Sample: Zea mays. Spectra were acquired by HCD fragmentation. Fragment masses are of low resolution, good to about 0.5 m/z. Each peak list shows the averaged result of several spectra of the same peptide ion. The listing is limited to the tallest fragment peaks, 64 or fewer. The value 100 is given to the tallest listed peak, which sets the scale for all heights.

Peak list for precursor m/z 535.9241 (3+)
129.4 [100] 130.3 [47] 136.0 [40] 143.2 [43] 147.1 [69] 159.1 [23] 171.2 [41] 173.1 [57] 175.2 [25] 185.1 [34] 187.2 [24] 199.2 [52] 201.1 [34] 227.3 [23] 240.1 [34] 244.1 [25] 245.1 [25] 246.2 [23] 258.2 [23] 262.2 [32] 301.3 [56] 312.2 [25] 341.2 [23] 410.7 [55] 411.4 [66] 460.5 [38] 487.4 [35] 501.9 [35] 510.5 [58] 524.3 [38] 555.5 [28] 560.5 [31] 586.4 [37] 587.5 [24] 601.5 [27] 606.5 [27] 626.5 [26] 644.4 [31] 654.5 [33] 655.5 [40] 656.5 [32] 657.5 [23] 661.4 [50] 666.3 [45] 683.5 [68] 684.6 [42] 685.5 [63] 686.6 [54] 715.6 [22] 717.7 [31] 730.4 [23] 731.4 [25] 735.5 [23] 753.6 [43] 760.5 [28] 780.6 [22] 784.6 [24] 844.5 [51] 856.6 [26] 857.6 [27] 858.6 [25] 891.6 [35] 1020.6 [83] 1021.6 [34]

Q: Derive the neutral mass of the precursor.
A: Result 1604.750 Da; calc: (m/z − 1.00728) × 3.

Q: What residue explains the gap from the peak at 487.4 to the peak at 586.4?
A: The spacing of 99.0 matches valine (V), whose residue mass is 99.1.

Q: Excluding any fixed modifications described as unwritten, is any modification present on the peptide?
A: No, there is none to report.

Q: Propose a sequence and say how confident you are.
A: GAEQTVEMVHYVDK
Posterior probability: 0.99

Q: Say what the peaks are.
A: 147.1 -> y1, 240.1 -> b3-H2O, 244.1 -> y2-H2O or b5^2, 258.2 -> b3, 262.2 -> y2, 341.2 -> y8^3, 487.4 -> b5, 524.3 -> y4, 560.5 -> y9^2, 586.4 -> b6, 661.4 -> y5, 715.6 -> b7, 730.4 -> b13^2 or y12-H2O^2, 760.5 -> y6, 891.6 -> y7, 1020.6 -> y8, 1021.6 -> y8 M+1

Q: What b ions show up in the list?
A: b3, b5, b6 and b7.

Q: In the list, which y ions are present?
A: y1, y2, y4, y5, y6, y7, y8 and y9.